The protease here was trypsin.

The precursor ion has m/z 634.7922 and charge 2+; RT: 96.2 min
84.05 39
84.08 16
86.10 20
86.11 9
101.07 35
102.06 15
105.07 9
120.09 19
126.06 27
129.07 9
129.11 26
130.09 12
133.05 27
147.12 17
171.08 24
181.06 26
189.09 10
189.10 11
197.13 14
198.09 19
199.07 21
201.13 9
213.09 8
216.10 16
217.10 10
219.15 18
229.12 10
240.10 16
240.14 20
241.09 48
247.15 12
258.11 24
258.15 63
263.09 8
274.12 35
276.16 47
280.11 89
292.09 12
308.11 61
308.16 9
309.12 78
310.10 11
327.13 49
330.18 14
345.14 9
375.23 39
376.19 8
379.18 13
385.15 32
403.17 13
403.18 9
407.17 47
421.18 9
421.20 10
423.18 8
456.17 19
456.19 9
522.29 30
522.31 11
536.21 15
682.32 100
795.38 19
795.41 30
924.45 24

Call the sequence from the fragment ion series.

The precursor sits at m/z 634.7922 with charge 2+, so the neutral mass is 1267.570 Da.

y series, C-terminal residue first, counted from water plus a proton (19.018):
y1 147.12: +128.10 = K
y2 276.16: +129.04 = E
y3 375.23: +99.07 = V
y4 522.29: +147.06 = F
y5 682.32: +160.03 = C(+57.02)
y6 795.41: +113.09 = L/I
y7 924.45: +129.04 = E
Taking the last y ion from MH+ leaves 344.13 = a gap (residues unknown)

What the steps support is [gap 344.13]ELC[Carbamidomethyl]FVEK; they leave the rest open. Any L could be I.

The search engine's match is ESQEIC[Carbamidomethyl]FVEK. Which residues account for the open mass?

Gap 344.13 -> ESQ (344.133)
Whole peptide: calculated 1267.575 Da, measured 1267.570.

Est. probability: 99%
Interpreted peaks:
y1+	147.12
b2-H2O+	199.07
y2-H2O+	258.15
y2+	276.16
b3-H2O+	327.13
b3+	345.14
y3+	375.23
int FVE	376.19
int EIC[Carbamidomethyl]-H2O	385.15
int EIC[Carbamidomethyl]	403.17
int C[Carbamidomethyl]FV	407.17
b4-H2O+	456.17
y4+	522.29
y5+	682.32
y6+	795.41
y7+	924.45